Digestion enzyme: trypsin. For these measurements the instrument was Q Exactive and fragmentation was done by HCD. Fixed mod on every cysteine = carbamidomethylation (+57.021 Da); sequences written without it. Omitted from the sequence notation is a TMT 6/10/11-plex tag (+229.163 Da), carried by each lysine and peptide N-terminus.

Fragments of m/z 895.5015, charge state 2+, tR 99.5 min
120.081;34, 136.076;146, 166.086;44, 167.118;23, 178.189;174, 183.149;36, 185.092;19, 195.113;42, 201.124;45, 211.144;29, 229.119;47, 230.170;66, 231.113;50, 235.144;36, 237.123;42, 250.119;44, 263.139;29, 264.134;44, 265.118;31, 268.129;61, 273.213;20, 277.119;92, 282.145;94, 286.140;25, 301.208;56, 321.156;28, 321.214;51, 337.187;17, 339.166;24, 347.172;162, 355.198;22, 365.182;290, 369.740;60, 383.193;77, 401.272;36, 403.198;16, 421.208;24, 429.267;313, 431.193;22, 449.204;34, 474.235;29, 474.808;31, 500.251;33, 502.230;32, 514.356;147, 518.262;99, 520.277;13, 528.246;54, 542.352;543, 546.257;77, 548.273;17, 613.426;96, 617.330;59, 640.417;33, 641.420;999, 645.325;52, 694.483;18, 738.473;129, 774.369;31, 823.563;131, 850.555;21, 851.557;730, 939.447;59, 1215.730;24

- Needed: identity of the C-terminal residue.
  Phenylalanine, symbol F.

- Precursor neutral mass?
  M = (m/z − 1.00728) × 2 = 1788.988 Da.

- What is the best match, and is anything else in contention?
  AQLVPLPPSTYVEF
Estimated confidence: very strong, 99%

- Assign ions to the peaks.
  immonium F 120.081
immonium Y 136.076
y1 166.086
PP-CO internal 167.118
PL-CO internal 183.149
PS internal 185.092
PP internal 195.113
VE-CO internal 201.124
PL internal 211.144
VE internal 229.119
intact tag 230.170
YV-CO internal 235.144
TY-CO internal 237.123
YV internal 263.139
PPS-H2O internal 264.134
TY internal 265.118
PST-H2O internal 268.129
a1 273.213
y2-H2O 277.119
PPS internal 282.145
PST internal 286.140
b1 301.208
PPST internal 383.193
a2 401.272
b2 429.267
PSTY internal 449.204
a3 514.356
b3 542.352
PPSTY internal 546.257
PSTYV internal 548.273
a4 613.426
b4 641.420
PPSTYV internal 645.325
b5 738.473
a6 823.563
b6 851.557
y8 939.447
b10-H2O 1215.730

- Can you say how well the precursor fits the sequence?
  +1.1 ppm, based on a calculated m/z of 895.5005.

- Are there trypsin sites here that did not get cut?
  Zero.